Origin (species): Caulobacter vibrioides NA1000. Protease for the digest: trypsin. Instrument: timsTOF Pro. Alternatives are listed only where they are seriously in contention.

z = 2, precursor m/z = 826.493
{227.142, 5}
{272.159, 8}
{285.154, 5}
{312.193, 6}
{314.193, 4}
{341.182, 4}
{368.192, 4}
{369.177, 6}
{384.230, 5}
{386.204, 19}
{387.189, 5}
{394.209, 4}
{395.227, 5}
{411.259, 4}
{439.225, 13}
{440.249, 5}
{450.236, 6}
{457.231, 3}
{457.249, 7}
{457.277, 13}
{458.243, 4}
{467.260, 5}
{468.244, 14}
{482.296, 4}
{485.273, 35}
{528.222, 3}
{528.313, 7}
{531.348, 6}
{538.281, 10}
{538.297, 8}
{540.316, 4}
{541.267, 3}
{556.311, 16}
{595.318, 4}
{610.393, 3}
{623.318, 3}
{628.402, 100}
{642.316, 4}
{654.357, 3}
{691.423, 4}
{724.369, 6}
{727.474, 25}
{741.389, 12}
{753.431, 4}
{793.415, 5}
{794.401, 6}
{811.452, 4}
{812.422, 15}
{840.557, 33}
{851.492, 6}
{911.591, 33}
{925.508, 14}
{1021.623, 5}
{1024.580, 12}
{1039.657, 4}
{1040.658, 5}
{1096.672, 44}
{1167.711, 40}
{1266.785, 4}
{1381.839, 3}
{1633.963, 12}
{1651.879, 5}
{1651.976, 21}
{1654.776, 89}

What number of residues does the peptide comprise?
17 residues in total.

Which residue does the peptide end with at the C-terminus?
Lysine (K)

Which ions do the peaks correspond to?
531.348: y(5)
628.402: y(6) +P
727.474: y(7) +V
840.557: y(8) +L
911.591: y(9) +A
1039.657: y(10) +Q
1096.672: y(11) +G
1167.711: y(12) +A
1266.785: y(13) +V
272.159: b(3) +TAV
386.204: b(4) +N
485.273: b(5) +V
556.311: b(6) +A
741.389: b(8) +GQ
812.422: b(9) +A
925.508: b(10) +L
1024.580: b(11) +V
610.393: y(6)-H2O
368.192: b(4)-H2O
369.177: b(4)-NH3
467.260: b(5)-H2O
468.244: b(5)-NH3
538.297: b(6)-H2O
595.318: b(7)-H2O
724.369: b(8)-NH3
457.277: a(5)
528.313: a(6)
1651.976: precursor
285.154: internal-AVN
312.193: internal-PTL
411.259: internal-LVPT
482.296: internal-PTLVA
1040.658: y(10) 13C

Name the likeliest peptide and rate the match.
TAVNVAGQALVPTLVAK (confident, 99%)

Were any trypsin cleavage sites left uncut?
No.

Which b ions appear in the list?
b3, b4, b5, b6, b8, b9, b10 and b11.